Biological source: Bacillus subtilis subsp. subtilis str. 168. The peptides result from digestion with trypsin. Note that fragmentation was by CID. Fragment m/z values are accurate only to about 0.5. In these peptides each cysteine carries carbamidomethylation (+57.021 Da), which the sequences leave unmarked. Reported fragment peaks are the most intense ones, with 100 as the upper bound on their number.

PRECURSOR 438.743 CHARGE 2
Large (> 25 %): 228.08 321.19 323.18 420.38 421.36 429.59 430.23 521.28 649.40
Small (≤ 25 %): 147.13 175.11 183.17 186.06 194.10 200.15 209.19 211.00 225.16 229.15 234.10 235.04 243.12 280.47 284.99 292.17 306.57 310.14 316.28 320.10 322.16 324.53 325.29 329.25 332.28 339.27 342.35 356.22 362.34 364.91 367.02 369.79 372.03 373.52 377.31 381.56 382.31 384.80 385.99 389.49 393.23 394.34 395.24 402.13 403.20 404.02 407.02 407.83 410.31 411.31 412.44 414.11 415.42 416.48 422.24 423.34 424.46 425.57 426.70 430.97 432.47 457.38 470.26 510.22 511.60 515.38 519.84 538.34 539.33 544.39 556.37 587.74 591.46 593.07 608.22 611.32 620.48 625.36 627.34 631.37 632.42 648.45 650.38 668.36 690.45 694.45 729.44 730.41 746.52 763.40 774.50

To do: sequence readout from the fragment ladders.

Since the precursor at m/z 438.743 has charge 2+, its neutral mass is 875.471 Da.

y series (read from the C-terminus; start 19.018, water plus a proton):
y1 147.13: +128.11 = K/Q
y2 234.10: +86.97 = S
y3 321.19: +87.09 = S
y4 420.38: +99.19 = V
y5 521.28: +100.90 = T
y6 649.40: +128.12 = K/Q
y7 763.40: +114.00 = N
Going from the last y ion to the whole peptide (MH+): 113.08 = L/I

From the N-terminus, the b series, with one proton (1.007) as its origin:
b2 228.08: +227.07 = a gap that could be A + R, or K/Q + V, or L/I + N
b3 356.22: +128.14 = K/Q
b5 556.37: +200.15 = a gap that could be A + E, or L/I + S, or T + V
Mass difference, last b ion to MH+ minus H2O: 302.10 = a gap, not read here

The spectrum matches LNQTVSSK, whose calculated mass is 875.471 Da. These steps cannot tell L from I or K from Q.

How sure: 99%
Fragment matches:
parent-H2O++ 429.59
y6 649.40
y4 420.38
y5 521.28
y3 321.19
b2 228.08
y7 763.40
b2-NH3 or y4++ 211.00
b3 356.22
b5-H2O 538.34
y6-NH3 632.42
y4-NH3 403.20
y6-H2O 631.37
b5 556.37
y6 13C 650.38
y1 147.13
a2 200.15
b3-NH3 339.27
y2 234.10
b6-H2O 625.36